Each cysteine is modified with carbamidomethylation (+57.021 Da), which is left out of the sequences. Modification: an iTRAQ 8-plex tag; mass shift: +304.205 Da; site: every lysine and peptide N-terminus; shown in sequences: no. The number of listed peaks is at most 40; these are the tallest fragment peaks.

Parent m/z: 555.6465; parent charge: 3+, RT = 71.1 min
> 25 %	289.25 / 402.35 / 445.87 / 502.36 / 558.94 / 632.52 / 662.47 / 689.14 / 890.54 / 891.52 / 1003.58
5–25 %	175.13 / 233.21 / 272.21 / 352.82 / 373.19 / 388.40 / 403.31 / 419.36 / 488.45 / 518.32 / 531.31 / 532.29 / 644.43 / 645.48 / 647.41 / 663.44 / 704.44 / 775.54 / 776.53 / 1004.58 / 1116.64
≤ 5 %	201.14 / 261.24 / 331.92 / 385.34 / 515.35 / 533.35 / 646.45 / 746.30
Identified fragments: y1 +R 175.13, y2 +N 289.25, y3 +L 402.35, y5 +LF 662.47, y5++ 331.92, y6++ +I 388.40, b1 +N 419.36, b2 +V 518.32, b3 +E 647.41, b4 +G 704.44, b4++ 352.82, b7 +ADI 1003.58, b7++ 502.36, b8 +L 1116.64, b8++ 558.94, b9++ +F 632.52, b10++ +L 689.14, y2-NH3 272.21, y3-NH3 385.34, y4-H2O 531.31, y4-NH3 532.29, y5-H2O 644.43, y5-NH3 645.48, y7++ or b6++ 445.87, y6 or b5 775.54, y7 or b6 890.54, y3 isotope 403.31, y4-NH3 isotope 533.35, y5-NH3 isotope 646.45, y5 isotope 663.44, b7 isotope 1004.58
Best candidate: NVEGADILFLNR
Posterior probability: 99%
PTMs: only the fixed ones
Elemental formula: C67[13C]7H121N20[15N]O22
Monoisotopic mass: 1663.9200 Da
Protein: Chromodomain helicase DNA binding protein 9 (Chd9, A0A0G2JXQ2)
Residues: 2439-2450
Precursor neutral mass: 1663.918 Da
Order not shown by the fragments: A5-D6

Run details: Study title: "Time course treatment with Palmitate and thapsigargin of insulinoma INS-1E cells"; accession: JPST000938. The sample was prepared from Rattus rattus. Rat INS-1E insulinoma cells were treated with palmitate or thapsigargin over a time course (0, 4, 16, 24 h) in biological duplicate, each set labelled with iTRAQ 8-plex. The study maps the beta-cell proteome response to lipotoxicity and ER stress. The sample: material: INS-1E insulinoma cells; strain: INS-1E. For digestion, trypsin was used. Measured on LTQ Orbitrap Velos (CID). MS2 resolution: low (0.5 m/z tolerance).